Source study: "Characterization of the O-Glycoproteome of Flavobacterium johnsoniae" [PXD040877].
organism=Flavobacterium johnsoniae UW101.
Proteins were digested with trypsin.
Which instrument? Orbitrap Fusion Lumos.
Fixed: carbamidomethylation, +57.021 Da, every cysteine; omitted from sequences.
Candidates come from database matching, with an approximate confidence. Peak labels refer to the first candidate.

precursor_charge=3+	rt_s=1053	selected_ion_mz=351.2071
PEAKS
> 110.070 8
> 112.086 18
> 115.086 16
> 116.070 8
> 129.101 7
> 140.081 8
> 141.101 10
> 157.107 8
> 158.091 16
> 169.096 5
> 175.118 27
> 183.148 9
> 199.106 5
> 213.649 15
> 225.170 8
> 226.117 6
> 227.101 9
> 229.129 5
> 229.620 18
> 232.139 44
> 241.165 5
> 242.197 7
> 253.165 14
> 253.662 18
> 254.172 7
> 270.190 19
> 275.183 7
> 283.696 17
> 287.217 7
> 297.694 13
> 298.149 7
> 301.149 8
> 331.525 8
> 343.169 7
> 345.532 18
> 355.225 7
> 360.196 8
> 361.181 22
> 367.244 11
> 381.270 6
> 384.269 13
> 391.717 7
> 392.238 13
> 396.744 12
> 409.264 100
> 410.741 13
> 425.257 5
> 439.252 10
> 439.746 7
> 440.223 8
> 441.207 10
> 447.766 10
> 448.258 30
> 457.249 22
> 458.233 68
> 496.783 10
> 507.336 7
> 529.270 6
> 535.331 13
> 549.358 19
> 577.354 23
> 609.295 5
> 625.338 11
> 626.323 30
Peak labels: y1 +R = 175.118, y2 +G = 232.139, y3 +Q[Deamidated] = 361.181, y4 +P = 458.233, y4(2+) = 229.620, y5 +A = 529.270, y6 +P = 626.323, y7(2+) +R = 391.717, y8(2+) +L = 448.258, b2 +RL = 270.190, b3(2+) +R = 213.649, b5(2+) +PA = 297.694, b7(2+) +PQ[Deamidated] = 410.741, b8(2+) +G = 439.252, y1-18 = 157.107, y1-17 = 158.091, y3-18 = 343.169, y4-18 = 440.223, y4-17 = 441.207, y6-17 = 609.295, y8-17(2+) = 439.746, b2-17 = 253.165, b3-17 = 409.264, b4-17(2+) = 253.662, b5-17 = 577.354, a2 = 242.197, p-17(3+) = 345.532, PA-28 internal = 141.101, PA internal = 169.096, PQ[Deamidated]-28 internal = 199.106, PQ[Deamidated] internal = 227.101, LRP internal = 367.244, imm(R-17) = 112.086
Shortlist:
#1 RLRPAPQ[Deamidated]GR	0.98
PTMs: deamidation on Q7
Formula: C44H78N18O12
Calculated monoisotopic mass: 1050.6047 Da
Precursor error: -4.9 ppm
Bonds covered: 8 of 8
Source protein: Large ribosomal subunit protein uL22 (rplV, A5FMZ5)
Position in protein: 104-112
Precursor neutral mass: 1050.599 Da
Order taken from the database: none